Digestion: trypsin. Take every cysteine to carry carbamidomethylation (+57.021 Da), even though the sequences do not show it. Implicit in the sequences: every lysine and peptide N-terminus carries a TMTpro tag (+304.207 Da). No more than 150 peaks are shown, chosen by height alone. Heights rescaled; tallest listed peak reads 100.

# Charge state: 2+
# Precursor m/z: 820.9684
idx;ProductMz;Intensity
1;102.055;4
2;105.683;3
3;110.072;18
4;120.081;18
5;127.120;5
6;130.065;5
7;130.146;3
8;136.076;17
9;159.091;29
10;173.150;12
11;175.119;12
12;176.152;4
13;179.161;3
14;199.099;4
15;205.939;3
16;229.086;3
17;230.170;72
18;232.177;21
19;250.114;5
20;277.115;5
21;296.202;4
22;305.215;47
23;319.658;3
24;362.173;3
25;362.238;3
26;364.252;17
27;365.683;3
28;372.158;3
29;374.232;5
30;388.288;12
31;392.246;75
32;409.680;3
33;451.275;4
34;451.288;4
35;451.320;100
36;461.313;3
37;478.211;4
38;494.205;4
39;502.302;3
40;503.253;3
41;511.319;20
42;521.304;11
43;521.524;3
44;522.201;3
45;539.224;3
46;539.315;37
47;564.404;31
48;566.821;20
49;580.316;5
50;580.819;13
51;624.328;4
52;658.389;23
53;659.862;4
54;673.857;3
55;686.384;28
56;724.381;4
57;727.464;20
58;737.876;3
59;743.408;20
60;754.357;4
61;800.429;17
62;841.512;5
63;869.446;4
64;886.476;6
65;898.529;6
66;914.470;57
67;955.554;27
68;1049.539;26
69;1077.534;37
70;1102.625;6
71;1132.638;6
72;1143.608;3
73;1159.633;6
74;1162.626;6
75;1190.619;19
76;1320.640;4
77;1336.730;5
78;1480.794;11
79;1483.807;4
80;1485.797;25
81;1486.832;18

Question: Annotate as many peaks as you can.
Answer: {"451.320": "y1 +K", "564.404": "y2 +I", "727.464": "y3 +Y", "841.512": "y4 +N", "898.529": "y5 +G", "955.554": "y6 +G", "1102.625": "y7 +F", "392.246": "b1 +S", "539.315": "b2 +F", "686.384": "b3 +F", "743.408": "b4 +G", "800.429": "b5 +G", "914.470": "b6 +N", "1077.534": "b7 +Y", "1190.619": "b8 +I", "521.304": "b2-H2O", "364.252": "a1", "511.319": "a2", "658.389": "a3", "886.476": "a6", "1049.539": "a7", "1162.626": "a8", "120.081": "imm F", "136.076": "imm Y", "305.215": "intact tag", "127.120": "tag reporter", "130.146": "tag reporter"}

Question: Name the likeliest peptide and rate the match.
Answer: SFFGGNYIK
Confidence: firm

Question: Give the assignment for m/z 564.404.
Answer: At m/z 564.404: y2, corresponding to the last 2 residues (IK), charge 1+.

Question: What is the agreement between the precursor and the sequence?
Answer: The theoretical m/z is 820.9682, which gives an error of +0.2 ppm.

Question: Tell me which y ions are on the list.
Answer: y1, y2, y3, y4, y5, y6 and y7.